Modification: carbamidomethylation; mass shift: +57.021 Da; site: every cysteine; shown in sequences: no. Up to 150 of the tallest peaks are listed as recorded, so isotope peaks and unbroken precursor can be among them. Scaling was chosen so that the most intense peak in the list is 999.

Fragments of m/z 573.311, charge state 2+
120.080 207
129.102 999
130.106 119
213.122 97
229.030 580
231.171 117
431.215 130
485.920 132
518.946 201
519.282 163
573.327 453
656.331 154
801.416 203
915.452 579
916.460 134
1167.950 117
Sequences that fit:
- KEVANSTANLV, probability 60%
Precursor neutral mass: 1144.607 Da
Explained peaks: y(2)+ = 231.17; b(8)+ = 801.42; b(9)+ = 915.45; b(9)+ M+1 = 916.46

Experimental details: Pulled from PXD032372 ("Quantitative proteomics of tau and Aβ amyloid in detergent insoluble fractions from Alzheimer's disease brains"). The sample originates from Homo sapiens. The digesting enzyme was Lys-N. Run on Orbitrap Eclipse, fragmented with HCD.